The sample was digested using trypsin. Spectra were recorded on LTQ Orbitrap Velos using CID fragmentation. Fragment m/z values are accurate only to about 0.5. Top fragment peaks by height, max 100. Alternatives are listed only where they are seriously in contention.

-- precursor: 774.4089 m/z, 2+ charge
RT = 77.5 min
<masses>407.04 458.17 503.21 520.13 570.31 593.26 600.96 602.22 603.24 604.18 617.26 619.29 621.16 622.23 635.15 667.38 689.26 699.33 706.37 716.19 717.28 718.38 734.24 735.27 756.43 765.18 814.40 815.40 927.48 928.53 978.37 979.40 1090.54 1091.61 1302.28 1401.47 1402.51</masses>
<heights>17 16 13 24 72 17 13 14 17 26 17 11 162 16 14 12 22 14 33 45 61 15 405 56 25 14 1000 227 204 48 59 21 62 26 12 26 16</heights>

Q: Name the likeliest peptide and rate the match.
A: DVDQYIPFPNLVK - almost certain

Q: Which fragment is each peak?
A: [(570.31, "y5"), (604.18, "b5-NH3"), (621.16, "b5"), (622.23, "b5 isotope"), (706.37, "a6"), (716.19, "b6-H2O"), (734.24, "b6"), (735.27, "b6 isotope"), (814.40, "y7"), (815.40, "y7 isotope"), (927.48, "y8"), (928.53, "y8 isotope"), (978.37, "b8"), (979.40, "b8 isotope"), (1090.54, "y9"), (1091.61, "y9 isotope"), (1401.47, "b12"), (1402.51, "b12 isotope")]

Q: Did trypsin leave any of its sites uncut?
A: None present.

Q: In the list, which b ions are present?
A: b5, b6, b8 and b12.

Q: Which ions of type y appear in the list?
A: y5, y7, y8 and y9.

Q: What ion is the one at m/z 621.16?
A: m/z 621.16 is identified as b5, representing the first 5 residues (DVDQY), charge 1+.